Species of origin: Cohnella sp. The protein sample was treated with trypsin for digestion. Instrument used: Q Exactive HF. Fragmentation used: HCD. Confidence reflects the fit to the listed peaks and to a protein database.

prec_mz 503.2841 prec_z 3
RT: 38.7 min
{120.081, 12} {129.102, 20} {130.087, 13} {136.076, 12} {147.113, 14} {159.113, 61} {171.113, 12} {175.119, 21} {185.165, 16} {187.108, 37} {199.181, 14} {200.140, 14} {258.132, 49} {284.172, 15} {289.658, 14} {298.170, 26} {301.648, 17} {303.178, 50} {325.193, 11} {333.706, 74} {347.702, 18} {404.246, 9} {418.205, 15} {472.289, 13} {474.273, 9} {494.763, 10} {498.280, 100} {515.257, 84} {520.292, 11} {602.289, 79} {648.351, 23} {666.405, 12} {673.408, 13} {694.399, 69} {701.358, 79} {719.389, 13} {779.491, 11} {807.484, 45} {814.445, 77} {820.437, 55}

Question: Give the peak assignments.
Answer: 175.119 = y1 +R, 303.178 = y3 +AG, 418.205 = y4 +D, 515.257 = y5 +P, 258.132 = y5 2+, 602.289 = y6 +S, 301.648 = y6 2+, 701.358 = y7 +V, 814.445 = y8 +I, 498.280 = b4, 298.170 = b5 2+ +P, 694.399 = b6 +V, 347.702 = b6 2+, 807.484 = b7 +I, 404.246 = b7 2+, 289.658 = b5-NH3 2+, 200.140 = a2, 666.405 = a6, 779.491 = a7, 159.113 = int(VS-CO), 187.108 = int(VS)

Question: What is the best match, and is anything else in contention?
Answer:
1) NIRNPVIVSPDAGR	near certain

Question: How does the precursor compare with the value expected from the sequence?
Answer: m/z (calc) = 503.2828; error = +2.5 ppm.

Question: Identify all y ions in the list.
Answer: y1, y3, y4, y5, y6, y7 and y8.

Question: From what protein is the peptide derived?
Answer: Ribose-phosphate pyrophosphokinase (prs, A0ABT6TR82, Cohnella hashimotonis), residues 161 to 174.